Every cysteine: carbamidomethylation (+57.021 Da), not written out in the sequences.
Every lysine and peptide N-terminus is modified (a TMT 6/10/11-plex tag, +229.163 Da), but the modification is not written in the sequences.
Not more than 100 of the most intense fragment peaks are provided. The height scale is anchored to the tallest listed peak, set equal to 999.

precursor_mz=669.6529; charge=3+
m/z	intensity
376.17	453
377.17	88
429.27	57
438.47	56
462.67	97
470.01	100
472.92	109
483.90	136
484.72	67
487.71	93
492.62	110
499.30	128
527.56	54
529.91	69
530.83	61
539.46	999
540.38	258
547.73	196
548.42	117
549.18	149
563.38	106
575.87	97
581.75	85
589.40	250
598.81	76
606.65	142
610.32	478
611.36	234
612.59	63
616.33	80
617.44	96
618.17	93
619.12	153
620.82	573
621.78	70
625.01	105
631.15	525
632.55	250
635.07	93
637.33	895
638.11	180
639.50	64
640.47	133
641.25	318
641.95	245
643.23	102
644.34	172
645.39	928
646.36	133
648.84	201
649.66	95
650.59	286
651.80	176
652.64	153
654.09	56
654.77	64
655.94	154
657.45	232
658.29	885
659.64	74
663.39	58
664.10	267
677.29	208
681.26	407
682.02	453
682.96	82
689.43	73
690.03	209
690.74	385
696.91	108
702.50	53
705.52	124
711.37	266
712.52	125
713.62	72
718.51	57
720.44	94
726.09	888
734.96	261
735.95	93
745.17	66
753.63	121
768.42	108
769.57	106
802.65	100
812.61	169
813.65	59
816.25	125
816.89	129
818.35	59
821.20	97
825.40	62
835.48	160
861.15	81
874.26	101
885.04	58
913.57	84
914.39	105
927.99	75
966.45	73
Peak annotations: 376.17 (y1 +K), 539.46 (y2 +Y), 610.32 (y3 +A), 711.37 (y4 +T), 812.61 (y5 +T), 913.57 (y6 +T), 644.34 (y9^2 +DMQ), 966.45 (b5), 547.73 (b6^2 +Q), 648.84 (b8^2 +TT), 734.96 (b10^2 +TA), 816.25 (b11^2 +Y), 637.33 (prec-98^3), 377.17 (y1 M+1), 540.38 (y2 M+1), 611.36 (y3 M+1), 712.52 (y4 M+1), 813.65 (y5 M+1)
Proposed sequence: S(ph)WHDMQTTTAYK - strong
Modifications: phosphorylation on S1
Chemical formula: C80[13C]8H134N19[15N]2O28PS
Mass error: -0.3 ppm
Backbone bonds with an ion: 8 of 11
Taxon: Mus musculus
Measured neutral mass: 2005.937 Da

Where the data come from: The origin of the sample is Mus musculus. Sample conditions: material: striatum; treatment: L-DOPA; extract: phosphopeptide enrichment (Fe-NTA). Peptides were produced with trypsin as the protease. Acquisition: CID on Orbitrap Fusion. MS2 resolution: low (0.5 m/z tolerance).